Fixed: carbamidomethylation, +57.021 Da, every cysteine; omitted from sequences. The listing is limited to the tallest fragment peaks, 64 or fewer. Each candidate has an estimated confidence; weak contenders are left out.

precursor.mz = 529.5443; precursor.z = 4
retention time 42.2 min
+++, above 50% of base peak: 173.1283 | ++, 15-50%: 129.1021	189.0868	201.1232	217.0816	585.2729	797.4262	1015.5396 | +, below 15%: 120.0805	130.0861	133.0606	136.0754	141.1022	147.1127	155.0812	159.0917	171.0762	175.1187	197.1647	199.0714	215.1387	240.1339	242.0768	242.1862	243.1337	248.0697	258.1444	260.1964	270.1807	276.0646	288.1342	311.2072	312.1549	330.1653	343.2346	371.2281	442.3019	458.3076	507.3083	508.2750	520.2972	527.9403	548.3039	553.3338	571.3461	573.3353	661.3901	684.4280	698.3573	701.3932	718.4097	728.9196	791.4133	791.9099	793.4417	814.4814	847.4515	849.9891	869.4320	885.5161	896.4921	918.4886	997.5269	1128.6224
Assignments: y1 = 147.1127, y2 = 260.1964, y6 = 718.4097, y7 = 847.4515, y8 = 918.4886, y9 = 1015.5396, y9^2 = 508.2750, y10 = 1128.6224, y13^2 = 728.9196, y14^2 = 793.4417, y15^2 = 849.9891, b2 = 201.1232, y1-H2O = 129.1021, y1-NH3 = 130.0861, y2-H2O = 242.1862, y9-H2O = 997.5269, a2 = 173.1283, int LSE-H2O = 312.1549, int LSE = 330.1653, int EKI = 371.2281, int SLKL = 442.3019
Putative peptide: SLSELESLKLPAESNEKIK, probability 99%
Modifications: none | Formula: C92H159N23O33 | Monoisotopic mass: 2114.1471 Da | From protein: Oxysterol-binding protein 1 (OSBP, P22059)

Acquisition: The biological source of the sample is Homo sapiens. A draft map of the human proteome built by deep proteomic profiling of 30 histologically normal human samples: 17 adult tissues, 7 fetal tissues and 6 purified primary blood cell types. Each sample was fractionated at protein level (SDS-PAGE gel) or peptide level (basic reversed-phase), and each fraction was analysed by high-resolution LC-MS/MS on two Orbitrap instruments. Sample conditions: clinical group: histologically normal; time: fetal; material: testis; extract: basic reversed-phase peptide fractionation; method: basic reversed-phase fractionation, LTQ Orbitrap Elite; fraction: 05. The digestion used trypsin. Fragmentation was done with HCD.